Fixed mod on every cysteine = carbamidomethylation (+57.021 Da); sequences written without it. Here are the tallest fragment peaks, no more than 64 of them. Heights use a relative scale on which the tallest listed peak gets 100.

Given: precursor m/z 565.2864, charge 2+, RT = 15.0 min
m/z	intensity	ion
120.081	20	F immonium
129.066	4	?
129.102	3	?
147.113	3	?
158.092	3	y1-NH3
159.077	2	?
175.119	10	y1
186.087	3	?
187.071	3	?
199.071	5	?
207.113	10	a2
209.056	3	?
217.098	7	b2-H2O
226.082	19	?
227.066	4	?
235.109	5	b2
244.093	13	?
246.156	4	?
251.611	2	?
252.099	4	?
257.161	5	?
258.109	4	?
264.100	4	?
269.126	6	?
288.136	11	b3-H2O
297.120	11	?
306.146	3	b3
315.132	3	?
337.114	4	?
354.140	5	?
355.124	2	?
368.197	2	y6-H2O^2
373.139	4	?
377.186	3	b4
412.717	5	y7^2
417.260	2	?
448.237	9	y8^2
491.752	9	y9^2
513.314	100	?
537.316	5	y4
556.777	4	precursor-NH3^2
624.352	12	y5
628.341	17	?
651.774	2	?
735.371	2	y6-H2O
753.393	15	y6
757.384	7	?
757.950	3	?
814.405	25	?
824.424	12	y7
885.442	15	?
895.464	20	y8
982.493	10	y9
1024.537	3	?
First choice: FSAAESAYKR (99%)
PTMs: none | Elemental formula: C50H76N14O16 | Theoretical neutral mass: 1128.5564 Da | Intensity explained: 38% | Backbone bonds with an ion: 7 of 9 | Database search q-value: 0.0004

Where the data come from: Proteolytic enzyme: trypsin. Tandem mass spectra were obtained on LTQ Orbitrap Elite by means of HCD fragmentation.